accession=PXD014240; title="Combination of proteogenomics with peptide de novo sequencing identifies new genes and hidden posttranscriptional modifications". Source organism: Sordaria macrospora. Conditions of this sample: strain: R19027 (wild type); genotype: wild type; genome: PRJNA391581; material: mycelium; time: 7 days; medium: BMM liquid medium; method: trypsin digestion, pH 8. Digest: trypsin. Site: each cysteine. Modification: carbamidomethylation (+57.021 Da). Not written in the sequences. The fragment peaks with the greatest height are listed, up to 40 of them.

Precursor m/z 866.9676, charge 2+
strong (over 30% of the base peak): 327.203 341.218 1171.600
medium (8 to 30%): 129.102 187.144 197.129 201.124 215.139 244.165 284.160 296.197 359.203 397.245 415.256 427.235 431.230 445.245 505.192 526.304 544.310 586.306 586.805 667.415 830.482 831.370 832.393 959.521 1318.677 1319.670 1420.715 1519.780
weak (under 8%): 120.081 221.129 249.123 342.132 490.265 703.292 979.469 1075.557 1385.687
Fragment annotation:
m/z 244.165: y(2) +PK
m/z 341.218: y(3) +P
m/z 667.415: y(6) +PTK
m/z 830.482: y(7) +Y
m/z 959.521: y(8) +E
m/z 1171.600: y(10) +PD
m/z 586.306: y(10)++
m/z 1318.677: y(11) +F
m/z 215.139: b(2) +LT
m/z 415.256: b(4) +VT
m/z 129.102: y(1)-H2O
m/z 197.129: b(2)-H2O
m/z 296.197: b(3)-H2O
m/z 397.245: b(4)-H2O
m/z 544.310: b(5)-H2O
m/z 187.144: a(2)
m/z 201.124: int TV
m/z 221.129: int TF-CO
m/z 249.123: int TF
m/z 327.203: int PTK
m/z 342.132: int PDE
m/z 445.245: int VTFP
m/z 490.265: int YPTK
m/z 505.192: int PDEY
m/z 703.292: int PDEYPT
m/z 120.081: imm(F)
m/z 1319.670: y(11) M+1
Candidate sequences:
1) LTVTFPDEYPTKPPK [probable]
Error: +7.1 ppm
Cleavages seen: 8 of 14
Protein's organism: Sordaria macrospora
Neutral mass: 1731.921 Da